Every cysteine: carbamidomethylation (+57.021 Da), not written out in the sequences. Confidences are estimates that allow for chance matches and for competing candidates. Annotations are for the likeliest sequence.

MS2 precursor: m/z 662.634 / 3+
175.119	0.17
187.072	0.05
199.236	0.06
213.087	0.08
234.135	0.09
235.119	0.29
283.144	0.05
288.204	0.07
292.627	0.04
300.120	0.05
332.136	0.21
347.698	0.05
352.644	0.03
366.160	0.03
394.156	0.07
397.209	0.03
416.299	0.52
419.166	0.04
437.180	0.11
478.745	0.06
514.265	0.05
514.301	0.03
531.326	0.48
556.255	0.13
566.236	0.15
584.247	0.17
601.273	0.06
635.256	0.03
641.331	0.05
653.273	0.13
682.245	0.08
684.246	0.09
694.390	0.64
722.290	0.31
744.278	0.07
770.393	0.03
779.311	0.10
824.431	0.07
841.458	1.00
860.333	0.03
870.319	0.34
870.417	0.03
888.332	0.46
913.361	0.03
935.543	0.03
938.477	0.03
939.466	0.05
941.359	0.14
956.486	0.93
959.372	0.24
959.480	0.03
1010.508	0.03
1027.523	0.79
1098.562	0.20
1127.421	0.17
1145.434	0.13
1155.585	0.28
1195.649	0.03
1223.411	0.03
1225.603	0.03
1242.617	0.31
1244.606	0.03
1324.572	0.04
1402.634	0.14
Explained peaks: y1 (175.119); y2 (288.204); y3 (416.299); y4 (531.326); y5 (694.390); y5^2 (347.698); y6 (841.458); y7 (956.486); y7^2 (478.745); y8 (1027.523); y8^2 (514.265); y9 (1098.562); y10 (1155.585); y11 (1242.617); y12 (1402.634); b2 (235.119); b4 (437.180); b5 (584.247); b5^2 (292.627); b6 (744.278); b8 (888.332); b9 (959.372); b11 (1145.434); y4-17 (514.301); y6-17 (824.431); y7-18 (938.477); y7-17 (939.466); b3-18 (332.136); b4-18 (419.166); b5-18 (566.236); b8-18 (870.319); b9-18 (941.359); b11-18 (1127.421); a5 (556.255); a8 (860.333); internal-AD (187.072); internal-PD (213.087); internal-PDS (300.120)
Candidate: HPDSFCSGAADFYDKLR
Conf.: 0.99
Molecular formula: C87H124N24O28S
Share of listed intensity explained: 85%
Backbone bonds with an ion: 14 of 16
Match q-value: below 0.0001
Measured neutral mass: 1984.880 Da
Stretches of unproven order: H1-P2, D3-S4

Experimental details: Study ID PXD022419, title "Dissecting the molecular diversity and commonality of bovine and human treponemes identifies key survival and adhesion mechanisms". Sample details: organism: Treponema phagedenis; material: cell pellet. The digestion used trypsin. These spectra were measured on Q Exactive.